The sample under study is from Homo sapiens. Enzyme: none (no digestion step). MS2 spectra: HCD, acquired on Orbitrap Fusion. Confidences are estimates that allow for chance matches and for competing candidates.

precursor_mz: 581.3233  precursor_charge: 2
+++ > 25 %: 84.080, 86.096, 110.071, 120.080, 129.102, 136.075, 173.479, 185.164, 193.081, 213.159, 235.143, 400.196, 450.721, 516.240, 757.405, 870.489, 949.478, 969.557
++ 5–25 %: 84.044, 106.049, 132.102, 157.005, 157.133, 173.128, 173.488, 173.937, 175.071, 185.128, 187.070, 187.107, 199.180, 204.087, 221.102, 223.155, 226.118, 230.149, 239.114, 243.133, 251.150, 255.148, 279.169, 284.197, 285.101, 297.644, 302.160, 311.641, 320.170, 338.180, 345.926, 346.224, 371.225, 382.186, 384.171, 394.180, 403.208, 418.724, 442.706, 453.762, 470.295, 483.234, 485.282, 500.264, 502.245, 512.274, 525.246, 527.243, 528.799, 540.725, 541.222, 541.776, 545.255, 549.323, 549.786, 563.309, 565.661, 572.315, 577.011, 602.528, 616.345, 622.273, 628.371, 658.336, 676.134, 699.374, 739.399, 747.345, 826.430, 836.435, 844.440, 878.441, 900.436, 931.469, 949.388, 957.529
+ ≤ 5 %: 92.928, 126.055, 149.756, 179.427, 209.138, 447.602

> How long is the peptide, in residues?
Residue count: 11.

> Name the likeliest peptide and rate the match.
  VLADTKELVSS (near certain, 99%)

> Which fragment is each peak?
84.04 immonium E-H2O; 84.08 immonium K-NH3; 86.10 immonium L/I; 106.05 y_1; 175.07 y_2-H2O; 185.16 a_2; 193.08 y_2; 213.16 b_2; 284.20 b_3; 371.23 internal-KEL; 470.30 internal-KELV; 485.28 b_9++; 500.26 b_5; 528.80 b_10++; 572.32 prec-H2O++; 739.40 b_7-H2O; 757.41 b_7; 870.49 b_8; 878.44 y_8; 931.47 y_9-H2O; 949.48 y_9; 969.56 b_9
Likely co-fragmented peptide: YVHM(ox)VTHFI [z=2] - 132.10 y_1; 279.17 y_2; 400.20 b_3; 616.35 y_5; 747.35 b_6; 900.44 y_7